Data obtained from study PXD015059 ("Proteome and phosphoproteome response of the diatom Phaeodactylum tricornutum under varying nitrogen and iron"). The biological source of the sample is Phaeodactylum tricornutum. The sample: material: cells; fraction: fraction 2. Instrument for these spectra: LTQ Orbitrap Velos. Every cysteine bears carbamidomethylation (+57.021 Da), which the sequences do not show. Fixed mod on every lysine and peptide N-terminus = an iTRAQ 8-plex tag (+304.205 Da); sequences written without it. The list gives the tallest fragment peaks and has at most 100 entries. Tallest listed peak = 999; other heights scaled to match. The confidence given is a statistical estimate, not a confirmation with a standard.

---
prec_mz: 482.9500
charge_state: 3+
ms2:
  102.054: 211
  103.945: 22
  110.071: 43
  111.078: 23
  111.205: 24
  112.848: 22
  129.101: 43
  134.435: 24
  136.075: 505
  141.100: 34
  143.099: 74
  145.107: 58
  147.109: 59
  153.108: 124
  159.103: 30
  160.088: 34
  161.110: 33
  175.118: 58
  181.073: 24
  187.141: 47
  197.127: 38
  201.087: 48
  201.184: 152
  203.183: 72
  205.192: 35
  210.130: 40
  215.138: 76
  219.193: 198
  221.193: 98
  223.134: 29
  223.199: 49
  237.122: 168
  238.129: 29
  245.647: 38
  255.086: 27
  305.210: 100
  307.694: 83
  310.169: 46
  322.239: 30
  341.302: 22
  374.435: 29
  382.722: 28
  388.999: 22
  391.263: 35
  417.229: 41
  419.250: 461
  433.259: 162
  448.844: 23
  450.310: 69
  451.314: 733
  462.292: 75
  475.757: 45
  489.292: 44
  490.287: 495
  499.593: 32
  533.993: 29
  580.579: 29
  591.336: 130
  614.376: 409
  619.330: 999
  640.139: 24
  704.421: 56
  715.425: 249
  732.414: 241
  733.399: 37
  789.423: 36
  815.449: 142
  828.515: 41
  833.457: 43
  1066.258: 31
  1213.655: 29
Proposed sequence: NAELTYK
How sure: 0.99
Elemental formula: C51[13C]14H107N15[15N]2O19 | Monoisotopic mass: 1445.8340 Da | Precursor mass error: -4.0 ppm | Explained intensity: 68% | Bonds covered: 6 of 6 | Observed mass: 1445.828 Da
Peak identities:
imm(E)	102.054
imm(Y)	136.075
LT-CO internal	187.141
LT-H2O internal	197.127
AE internal	201.087
LT internal	215.138
cleaved tag	305.210
y2^2+	307.694
a1	391.263
b1	419.250
y1	451.314
a2	462.292
b2	490.287
a3	591.336
y2	614.376
b3	619.330
a4	704.421
y3	715.425
b4	732.414
b5-H2O	815.449
y4	828.515
b5	833.457